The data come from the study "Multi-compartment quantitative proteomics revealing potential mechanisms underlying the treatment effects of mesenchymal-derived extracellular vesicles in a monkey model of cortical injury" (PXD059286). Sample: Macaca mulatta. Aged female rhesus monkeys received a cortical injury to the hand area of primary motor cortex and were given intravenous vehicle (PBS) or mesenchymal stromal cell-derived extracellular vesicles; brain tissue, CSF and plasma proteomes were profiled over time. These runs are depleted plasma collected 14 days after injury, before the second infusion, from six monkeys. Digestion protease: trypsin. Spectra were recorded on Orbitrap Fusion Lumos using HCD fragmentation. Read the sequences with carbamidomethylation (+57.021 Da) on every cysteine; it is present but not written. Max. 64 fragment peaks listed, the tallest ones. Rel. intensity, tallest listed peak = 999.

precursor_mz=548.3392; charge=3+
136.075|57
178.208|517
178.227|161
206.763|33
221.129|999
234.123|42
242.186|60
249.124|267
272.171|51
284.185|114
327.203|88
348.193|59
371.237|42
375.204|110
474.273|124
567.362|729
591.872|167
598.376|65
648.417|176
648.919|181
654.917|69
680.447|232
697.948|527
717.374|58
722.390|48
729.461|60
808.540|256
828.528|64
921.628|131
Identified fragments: 272.171 (y(2)), 371.237 (y(3)), 567.362 (y(5)), 284.185 (y(5) 2+), 680.447 (y(6)), 808.540 (y(7)), 921.628 (y(8)), 591.872 (y(10) 2+), 648.417 (y(11) 2+), 697.948 (y(12) 2+), 249.124 (b(2)), 348.193 (b(3)), 722.390 (b(6)), 221.129 (a(2)), 242.186 (int IK), 327.203 (int VLN), 375.204 (int LNF), 474.273 (int FVLN), 648.919 (y(11) 2+ iso1)
Leading candidate: TFVLNFIKIPVVPR
Assignment confidence: 0.99
Theoretical neutral mass: 1641.9970 Da
Mass error: -0.8 ppm
Bonds covered: 9 of 13
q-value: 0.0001
Protein match: Vitamin K-dependent protein C (EGK_05773, G7NB47)
Species: Macaca mulatta
Measured neutral mass: 1641.996 Da
Residues whose order the peaks leave open: T1-F2, N5-F6, P10-V11, P13-R14